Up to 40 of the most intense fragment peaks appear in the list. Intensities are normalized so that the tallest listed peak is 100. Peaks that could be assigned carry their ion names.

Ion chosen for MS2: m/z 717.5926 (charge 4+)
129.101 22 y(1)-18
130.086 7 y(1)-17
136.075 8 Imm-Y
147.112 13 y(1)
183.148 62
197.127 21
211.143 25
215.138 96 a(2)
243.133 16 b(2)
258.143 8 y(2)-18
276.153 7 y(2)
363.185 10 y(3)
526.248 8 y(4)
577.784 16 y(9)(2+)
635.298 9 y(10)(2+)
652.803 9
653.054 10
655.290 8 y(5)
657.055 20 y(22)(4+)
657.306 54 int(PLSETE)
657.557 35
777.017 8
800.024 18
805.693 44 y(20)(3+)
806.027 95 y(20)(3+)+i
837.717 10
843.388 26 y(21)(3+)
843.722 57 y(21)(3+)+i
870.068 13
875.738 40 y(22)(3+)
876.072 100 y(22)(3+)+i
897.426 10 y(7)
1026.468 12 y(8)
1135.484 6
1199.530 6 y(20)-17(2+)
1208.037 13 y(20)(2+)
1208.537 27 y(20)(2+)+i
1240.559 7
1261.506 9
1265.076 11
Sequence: EIPLSETERGEVEEDKENKEYSEK, 0.99
Mods: none | Elemental formula: C120H191N31O50 | Precursor error: +2.0 ppm | Explained intensity: 75% | Protein's organism: Homo sapiens | Neutral mass: 2866.341 Da | Residues the ladder does not order: E1-I2, S5-E14, N18-K19

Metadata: Organism(s): Homo sapiens. Conditions of this sample: clinical group: histologically normal; time: fetal; material: heart; extract: basic reversed-phase peptide fractionation; method: basic reversed-phase fractionation, LTQ Orbitrap Elite; fraction: 16. Protein cleavage by trypsin. The peptide ions were fragmented by HCD.